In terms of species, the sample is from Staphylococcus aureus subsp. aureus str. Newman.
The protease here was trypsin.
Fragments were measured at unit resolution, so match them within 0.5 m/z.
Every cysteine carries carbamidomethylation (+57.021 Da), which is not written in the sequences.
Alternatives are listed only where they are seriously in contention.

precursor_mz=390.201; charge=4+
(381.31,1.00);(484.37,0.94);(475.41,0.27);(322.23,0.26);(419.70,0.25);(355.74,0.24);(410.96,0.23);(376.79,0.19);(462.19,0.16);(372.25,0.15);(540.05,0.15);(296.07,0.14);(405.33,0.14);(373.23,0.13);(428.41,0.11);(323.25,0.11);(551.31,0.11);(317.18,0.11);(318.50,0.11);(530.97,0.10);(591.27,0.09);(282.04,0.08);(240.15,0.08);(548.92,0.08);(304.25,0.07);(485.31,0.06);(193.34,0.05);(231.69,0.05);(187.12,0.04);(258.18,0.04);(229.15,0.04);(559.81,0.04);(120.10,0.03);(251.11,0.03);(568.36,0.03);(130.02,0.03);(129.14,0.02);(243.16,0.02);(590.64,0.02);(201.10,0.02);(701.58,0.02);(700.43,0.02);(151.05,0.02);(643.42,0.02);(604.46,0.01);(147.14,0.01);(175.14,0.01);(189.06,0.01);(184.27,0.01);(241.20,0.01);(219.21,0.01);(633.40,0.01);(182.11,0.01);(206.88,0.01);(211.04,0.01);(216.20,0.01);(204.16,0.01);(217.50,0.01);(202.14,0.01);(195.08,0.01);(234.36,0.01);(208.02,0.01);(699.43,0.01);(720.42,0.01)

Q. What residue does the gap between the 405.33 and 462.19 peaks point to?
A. That is a gap of 56.86, so it matches glycine (G) (residue mass 57.02).

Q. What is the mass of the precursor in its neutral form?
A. 1556.775 Da, which is the difference m/z − 1.00728 multiplied by 4.

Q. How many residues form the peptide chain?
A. 12 residues in total.

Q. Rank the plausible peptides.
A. KEFGEEQVHIWR (high)

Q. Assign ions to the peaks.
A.
355.74,y5^2+
419.70,y6^2+
484.37,y7^2+
548.92,y8^2+
258.18,b2
405.33,b3
462.19,b4
231.69,b4^2+
591.27,b5
296.07,b5^2+
475.41,y7-H2O^2+
568.36,y9-H2O^2+
240.15,b2-H2O
120.10,immonium F

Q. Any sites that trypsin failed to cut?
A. 1 left uncut: after K1.

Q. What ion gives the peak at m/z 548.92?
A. Peak at m/z 548.92, assigned y8^2+: the last 8 residues (EEQVHIWR), charge 2+.

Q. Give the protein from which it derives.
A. 2,3-bisphosphoglycerate-dependent phosphoglycerate mutase (gpmA, A6QJQ5), residues 103 to 114.